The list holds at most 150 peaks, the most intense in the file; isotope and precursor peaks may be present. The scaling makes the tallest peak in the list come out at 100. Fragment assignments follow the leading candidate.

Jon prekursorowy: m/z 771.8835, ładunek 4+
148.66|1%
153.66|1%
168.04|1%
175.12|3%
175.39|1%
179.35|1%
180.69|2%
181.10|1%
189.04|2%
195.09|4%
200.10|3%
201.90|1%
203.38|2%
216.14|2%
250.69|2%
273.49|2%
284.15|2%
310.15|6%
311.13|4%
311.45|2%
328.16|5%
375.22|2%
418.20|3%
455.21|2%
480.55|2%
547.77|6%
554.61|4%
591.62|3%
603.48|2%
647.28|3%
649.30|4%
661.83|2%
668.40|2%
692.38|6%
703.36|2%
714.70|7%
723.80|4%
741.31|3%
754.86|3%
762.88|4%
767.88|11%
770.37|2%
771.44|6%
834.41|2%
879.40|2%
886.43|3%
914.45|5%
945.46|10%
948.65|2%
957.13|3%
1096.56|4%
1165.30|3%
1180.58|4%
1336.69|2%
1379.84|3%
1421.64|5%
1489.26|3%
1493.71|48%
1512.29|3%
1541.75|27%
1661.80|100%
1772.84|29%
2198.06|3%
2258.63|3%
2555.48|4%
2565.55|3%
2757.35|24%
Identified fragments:
y15: 1661.80
y13: 1493.71
y16-NH3: 1772.84
y26: 2757.35
b3-H2O: 310.15
b3: 328.16
y11^2+: 649.30
b3-NH3: 311.13
y15^3+: 554.61
y5: 647.28
y1: 175.12
y16-H2O^2+: 886.43
b2: 200.10
y3: 418.20
b14-H2O^2+: 703.36
internal-SK: 216.14
Peptide: QAQPSSKPASDVVQPAPVHTQGQVNDENR
How sure: 90%
Calculated mass: 3083.5021 Da
Explained intensity: 57%
Backbone bonds with an ion: 8 of 28
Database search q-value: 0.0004
Species: Mus musculus
Order not fixed by the main ion series: Q1-A2, P4-Q14, P15-A16, P17-V18, H19-V24, N25-D26, E27-N28

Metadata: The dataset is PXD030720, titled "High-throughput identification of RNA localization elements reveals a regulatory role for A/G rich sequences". The sample was prepared from Mus musculus. Recorded for this sample: material: RNA pull-down eluate from differentiated neuronal cell lysate; extract: desthiobiotinylated RNA affinity purification. Enzyme used for proteolysis: trypsin. The spectra were recorded on Q Exactive HF. Peaks come from MaxQuant's processed lists, in which most multiply charged fragments are given as 1+.